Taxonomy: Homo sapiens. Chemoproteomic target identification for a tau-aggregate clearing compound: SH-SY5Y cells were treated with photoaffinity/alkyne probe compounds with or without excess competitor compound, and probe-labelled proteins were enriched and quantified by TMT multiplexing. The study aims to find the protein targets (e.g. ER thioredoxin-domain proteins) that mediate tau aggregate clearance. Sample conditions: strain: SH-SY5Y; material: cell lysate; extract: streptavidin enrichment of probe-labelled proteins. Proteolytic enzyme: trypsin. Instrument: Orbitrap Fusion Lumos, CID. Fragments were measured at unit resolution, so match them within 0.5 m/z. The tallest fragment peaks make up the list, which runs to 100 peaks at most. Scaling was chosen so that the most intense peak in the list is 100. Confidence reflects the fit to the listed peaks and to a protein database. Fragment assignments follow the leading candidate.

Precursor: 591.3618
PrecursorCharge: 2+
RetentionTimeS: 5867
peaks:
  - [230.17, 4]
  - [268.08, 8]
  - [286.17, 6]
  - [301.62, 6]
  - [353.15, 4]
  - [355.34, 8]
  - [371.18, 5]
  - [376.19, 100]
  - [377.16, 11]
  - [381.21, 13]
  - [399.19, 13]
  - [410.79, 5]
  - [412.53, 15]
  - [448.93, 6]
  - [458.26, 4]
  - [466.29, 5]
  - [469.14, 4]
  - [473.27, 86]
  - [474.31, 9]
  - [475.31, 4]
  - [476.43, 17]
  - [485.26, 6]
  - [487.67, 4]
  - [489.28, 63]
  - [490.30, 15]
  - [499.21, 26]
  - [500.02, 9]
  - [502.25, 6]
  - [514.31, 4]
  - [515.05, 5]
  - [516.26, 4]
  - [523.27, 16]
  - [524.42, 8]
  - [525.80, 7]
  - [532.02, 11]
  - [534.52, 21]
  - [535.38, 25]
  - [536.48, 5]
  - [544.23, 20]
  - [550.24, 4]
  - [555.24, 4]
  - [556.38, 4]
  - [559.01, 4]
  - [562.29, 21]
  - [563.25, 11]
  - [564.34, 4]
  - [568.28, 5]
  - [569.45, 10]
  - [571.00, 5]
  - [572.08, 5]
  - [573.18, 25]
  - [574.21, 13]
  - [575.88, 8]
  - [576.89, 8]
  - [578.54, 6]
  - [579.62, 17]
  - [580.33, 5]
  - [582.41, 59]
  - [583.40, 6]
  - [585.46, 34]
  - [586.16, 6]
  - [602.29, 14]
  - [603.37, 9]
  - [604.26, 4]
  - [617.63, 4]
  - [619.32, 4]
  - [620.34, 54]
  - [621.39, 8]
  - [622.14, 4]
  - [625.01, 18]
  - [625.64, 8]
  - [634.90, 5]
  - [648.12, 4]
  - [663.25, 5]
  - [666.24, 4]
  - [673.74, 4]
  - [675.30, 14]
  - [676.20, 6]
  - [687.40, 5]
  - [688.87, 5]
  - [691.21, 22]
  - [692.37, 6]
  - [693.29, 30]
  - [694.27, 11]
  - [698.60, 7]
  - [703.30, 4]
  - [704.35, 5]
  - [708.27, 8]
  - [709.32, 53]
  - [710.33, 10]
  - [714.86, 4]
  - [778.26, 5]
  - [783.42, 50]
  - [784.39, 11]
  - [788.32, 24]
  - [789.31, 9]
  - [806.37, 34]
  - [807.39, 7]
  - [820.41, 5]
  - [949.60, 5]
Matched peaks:
* 376.19 = y(1)
* 489.28 = y(2)
* 620.34 = y(3)
* 783.42 = y(4)
* 499.21 = y(6)++
* 286.17 = b(3)
* 399.19 = b(4)
* 562.29 = b(5)
* 693.29 = b(6)
* 806.37 = b(7)
* 602.29 = y(3)-H2O
* 268.08 = b(3)-H2O
* 381.21 = b(4)-H2O
* 544.23 = b(5)-H2O
* 675.30 = b(6)-H2O
* 788.32 = b(7)-H2O
* 582.41 = parent-H2O++
* 377.16 = y(1) isotope
* 490.30 = y(2) isotope
* 621.39 = y(3) isotope
* 676.20 = b(6)-H2O isotope
* 694.27 = b(6) isotope
* 784.39 = y(4) isotope
* 789.31 = b(7)-H2O isotope
* 807.39 = b(7) isotope
Best candidate: LATLYMLK(+229.16)
Confidence: very strong, 99%
Other possibilities: none found
Modifications: a TMT 6/10/11-plex tag on K8 | Formula: C53[13C]4H97N10[15N]O13S | Calculated monoisotopic mass: 1180.7093 Da | Error: -0.2 ppm | Cleavages seen: 6 of 7 | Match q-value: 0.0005